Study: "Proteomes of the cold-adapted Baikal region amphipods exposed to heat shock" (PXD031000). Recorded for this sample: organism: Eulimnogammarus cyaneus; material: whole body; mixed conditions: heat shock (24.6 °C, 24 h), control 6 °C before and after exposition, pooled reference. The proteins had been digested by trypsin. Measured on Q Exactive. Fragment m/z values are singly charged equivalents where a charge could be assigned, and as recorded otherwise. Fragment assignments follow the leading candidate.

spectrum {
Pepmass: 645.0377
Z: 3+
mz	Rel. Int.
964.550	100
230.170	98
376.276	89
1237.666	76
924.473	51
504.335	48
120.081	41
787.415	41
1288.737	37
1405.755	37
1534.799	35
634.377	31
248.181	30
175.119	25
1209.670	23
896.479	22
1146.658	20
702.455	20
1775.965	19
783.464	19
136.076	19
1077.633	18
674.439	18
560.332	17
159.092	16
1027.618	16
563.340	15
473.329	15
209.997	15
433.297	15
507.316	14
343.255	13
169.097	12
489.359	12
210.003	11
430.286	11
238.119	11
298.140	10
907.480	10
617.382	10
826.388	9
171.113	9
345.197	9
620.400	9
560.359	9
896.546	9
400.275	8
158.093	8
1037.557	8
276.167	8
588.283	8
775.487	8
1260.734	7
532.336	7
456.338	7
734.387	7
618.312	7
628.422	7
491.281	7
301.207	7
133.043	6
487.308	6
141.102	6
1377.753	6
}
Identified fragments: y1+ +K(+229.16) 376.276, y2+ +M 507.316, y3+ +L 620.400, y4+ +Y 783.464, y5+ +L 896.546, b1+ +(+229.16)-I 343.255, b5+ 787.415, b6+ +H 924.473, b7+ +I 1037.557, a6+ 896.479, Imm-Y 136.076, cleaved tag 230.170
First choice: (+229.16)-IQNSDHILYLMK(+229.16) (very strong)
Theoretical neutral mass: 1932.0908 Da | Explained intensity: 30% | Bonds covered: 8 of 11